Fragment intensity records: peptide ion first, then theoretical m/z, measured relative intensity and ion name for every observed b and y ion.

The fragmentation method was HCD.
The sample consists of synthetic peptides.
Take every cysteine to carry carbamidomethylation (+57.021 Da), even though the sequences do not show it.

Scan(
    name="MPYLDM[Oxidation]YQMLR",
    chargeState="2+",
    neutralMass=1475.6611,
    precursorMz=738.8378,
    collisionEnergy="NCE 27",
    peaks=[(175.119, 33, "y1"), (229.101, 15, "b2"), (392.164, 40, "b3"), (505.248, 14, "b4"), (547.302, 20, "y4"), (624.791, 27, "y9++"), (673.318, 100, "y10++"), (972.428, 58, "y7"), (1085.512, 51, "y8"), (1248.575, 71, "y9")]
)

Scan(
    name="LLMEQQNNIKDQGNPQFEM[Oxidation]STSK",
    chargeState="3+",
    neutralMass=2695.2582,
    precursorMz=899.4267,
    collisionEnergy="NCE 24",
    peaks=[(227.175, 62, "b2"), (234.145, 5, "y2"), (358.216, 6, "b3"), (487.258, 7, "b4"), (535.745, 100, "y9++"), (615.317, 6, "b5"), (698.303, 9, "y6"), (728.367, 7, "b12++"), (743.376, 6, "b6"), (806.867, 23, "y14++"), (813.899, 18, "b14++"), (845.371, 25, "y7"), (971.461, 9, "b8"), (973.430, 8, "y8"), (977.452, 25, "y17++"), (1041.481, 27, "y18++"), (1070.482, 72, "y9"), (1084.546, 14, "b9"), (1105.511, 24, "y19++"), (1138.028, 9, "b19++"), (1170.032, 26, "y20++"), (1235.552, 46, "y21++"), (1241.547, 10, "y11"), (1626.790, 15, "b14")]
)

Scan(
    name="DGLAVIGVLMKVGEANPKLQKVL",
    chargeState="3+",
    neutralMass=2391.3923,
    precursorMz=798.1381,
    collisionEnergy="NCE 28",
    peaks=[(132.102, 13, "y1"), (173.056, 3, "b2"), (231.170, 9, "y2"), (286.140, 39, "b3"), (357.177, 52, "b4"), (359.265, 4, "y3"), (413.281, 4, "y7++"), (456.245, 54, "b5"), (470.303, 4, "y8++"), (505.821, 5, "y9++"), (569.329, 16, "b6"), (598.854, 4, "y11++"), (598.857, 4, "b12++"), (626.351, 9, "b7"), (725.419, 11, "b8"), (777.955, 11, "y14++"), (834.497, 22, "y15++"), (838.503, 10, "b9"), (884.032, 7, "y16++"), (912.542, 94, "y17++"), (953.545, 11, "b19++"), (969.084, 100, "y18++"), (1017.574, 13, "b20++"), (1018.619, 37, "y19++"), (1054.137, 31, "y20++"), (1081.622, 24, "b21++"), (1196.700, 9, "y11"), (1196.707, 9, "b12")]
)

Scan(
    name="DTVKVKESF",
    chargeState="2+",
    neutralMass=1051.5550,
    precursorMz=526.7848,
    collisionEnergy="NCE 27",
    peaks=[(166.086, 82, "y1"), (217.082, 49, "b2"), (253.118, 59, "y2"), (316.150, 9, "b3"), (336.208, 5, "b6++"), (369.213, 19, "y6++"), (382.161, 7, "y3"), (400.729, 6, "b7++"), (418.747, 62, "y7++"), (444.245, 72, "b4"), (469.271, 78, "y8++"), (510.256, 33, "y4"), (543.314, 25, "b5"), (609.324, 64, "y5"), (671.409, 21, "b6"), (737.419, 100, "y6"), (800.451, 30, "b7"), (836.488, 45, "y7"), (887.483, 14, "b8")]
)

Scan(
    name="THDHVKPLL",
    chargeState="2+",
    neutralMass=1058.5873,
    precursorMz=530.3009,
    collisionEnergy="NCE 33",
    peaks=[(239.114, 87, "b2"), (245.186, 17, "y2"), (342.239, 100, "y3"), (354.141, 45, "b3"), (408.212, 33, "b7++"), (464.754, 89, "b8++"), (470.334, 28, "y4"), (479.777, 40, "y8++"), (491.200, 52, "b4"), (590.268, 90, "b5"), (706.461, 27, "y6"), (718.363, 60, "b6"), (821.488, 39, "y7")]
)

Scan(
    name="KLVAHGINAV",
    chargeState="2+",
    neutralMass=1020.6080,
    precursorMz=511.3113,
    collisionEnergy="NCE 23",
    peaks=[(118.086, 3, "y1"), (189.123, 8, "y2"), (242.186, 4, "b2"), (303.166, 9, "y3"), (341.255, 8, "b3"), (360.232, 1, "b7++"), (412.292, 4, "b4"), (417.253, 28, "b8++"), (452.772, 100, "b9++"), (473.272, 4, "y5"), (549.351, 14, "b5"), (606.372, 2, "b6"), (610.331, 8, "y6"), (681.368, 11, "y7"), (719.456, 19, "b7"), (780.436, 16, "y8"), (833.499, 9, "b8"), (893.520, 17, "y9"), (904.536, 5, "b9")]
)

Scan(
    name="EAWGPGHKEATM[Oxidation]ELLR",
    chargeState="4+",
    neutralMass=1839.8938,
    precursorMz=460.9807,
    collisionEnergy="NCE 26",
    peaks=[(175.119, 10, "y1"), (201.087, 4, "b2"), (201.147, 1, "y3++"), (288.203, 50, "y2"), (339.186, 2, "y5++"), (401.287, 28, "y3"), (415.220, 2, "y10+++"), (434.227, 2, "y11+++"), (466.578, 30, "y12+++"), (485.586, 100, "y13+++"), (530.330, 39, "y4"), (547.612, 22, "y14+++"), (553.797, 4, "y9++"), (571.291, 3, "y15+++"), (622.327, 8, "y10++"), (650.838, 9, "y11++"), (677.365, 8, "y5"), (699.364, 8, "y12++"), (727.875, 13, "y13++")]
)

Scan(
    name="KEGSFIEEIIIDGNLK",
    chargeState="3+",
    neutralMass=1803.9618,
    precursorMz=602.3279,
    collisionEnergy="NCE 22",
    peaks=[(147.113, 6, "y1"), (330.190, 7, "y6++"), (386.732, 7, "y7++"), (431.261, 8, "y4"), (460.722, 20, "b8++"), (517.264, 23, "b9++"), (546.288, 39, "y5"), (549.267, 7, "b5"), (573.806, 25, "b10++"), (659.372, 100, "y6"), (662.351, 9, "b6"), (772.456, 70, "y7"), (791.393, 6, "b7"), (885.540, 6, "y8"), (920.436, 54, "b8"), (1014.583, 5, "y9"), (1033.520, 53, "b9"), (1146.604, 7, "b10")]
)

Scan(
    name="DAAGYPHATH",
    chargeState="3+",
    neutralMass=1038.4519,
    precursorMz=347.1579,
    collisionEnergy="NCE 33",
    peaks=[(129.066, 3, "y2++"), (156.077, 100, "y1"), (187.071, 16, "b2"), (233.114, 21, "y4++"), (257.124, 16, "y2"), (281.640, 58, "y5++"), (328.162, 24, "y3"), (363.172, 6, "y6++"), (391.683, 5, "y7++"), (427.201, 4, "y8++"), (465.220, 20, "y4"), (562.273, 36, "y5"), (782.358, 2, "y7")]
)

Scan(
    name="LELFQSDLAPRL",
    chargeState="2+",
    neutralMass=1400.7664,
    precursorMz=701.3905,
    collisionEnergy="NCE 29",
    peaks=[(132.102, 22, "y1"), (243.134, 91, "b2"), (356.218, 41, "b3"), (385.256, 33, "y3"), (450.251, 9, "y8++"), (456.293, 31, "y4"), (569.377, 22, "y5"), (580.327, 20, "y10++"), (684.404, 17, "y6"), (771.436, 100, "y7"), (899.495, 96, "y8"), (1046.563, 48, "y9"), (1159.647, 28, "y10")]
)